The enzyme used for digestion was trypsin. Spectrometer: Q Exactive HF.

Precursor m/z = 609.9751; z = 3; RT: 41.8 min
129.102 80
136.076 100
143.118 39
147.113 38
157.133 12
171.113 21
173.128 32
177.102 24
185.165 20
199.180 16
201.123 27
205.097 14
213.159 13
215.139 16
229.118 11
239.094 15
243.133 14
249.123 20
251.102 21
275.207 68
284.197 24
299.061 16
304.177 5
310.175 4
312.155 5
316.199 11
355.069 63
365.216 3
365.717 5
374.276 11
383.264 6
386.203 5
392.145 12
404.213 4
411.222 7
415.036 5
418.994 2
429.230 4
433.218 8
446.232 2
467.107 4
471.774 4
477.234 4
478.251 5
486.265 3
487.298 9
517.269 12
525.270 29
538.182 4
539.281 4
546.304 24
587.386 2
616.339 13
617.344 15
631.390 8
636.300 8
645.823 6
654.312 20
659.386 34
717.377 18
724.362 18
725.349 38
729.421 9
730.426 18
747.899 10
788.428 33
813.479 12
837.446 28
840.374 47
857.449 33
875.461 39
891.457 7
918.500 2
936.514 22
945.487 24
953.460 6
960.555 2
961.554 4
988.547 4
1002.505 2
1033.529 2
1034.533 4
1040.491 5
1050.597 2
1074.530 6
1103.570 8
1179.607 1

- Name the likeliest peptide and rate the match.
  FRELLESLDAEC[+47.9847]VKK
Assignment confidence: fairly confident

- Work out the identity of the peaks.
  129.10 → y1-H2O
275.21 → y2
840.37 → y7
875.46 → b7
725.35 → y6
147.11 → y1
659.39 → b5
857.45 → b7-H2O
788.43 → b6
525.27 → y4
546.30 → b4
654.31 → y5
374.28 → y3
1103.57 → b9
636.30 → y5-H2O
631.39 → a5
433.22 → b3
953.46 → y8
1040.49 → y9
386.20 → b6-NH3²⁺
304.18 → b2
988.55 → b8
467.11 → int DAEC[+47.9847]
429.23 → b7-H2O²⁺
477.23 → y8²⁺
486.27 → b8-NH3²⁺
960.56 → a8

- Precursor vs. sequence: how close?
  The theoretical value, m/z 609.9767, yields a relative error of -2.7 ppm.

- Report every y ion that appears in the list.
  y1, y2, y3, y4, y5, y6, y7, y8 and y9.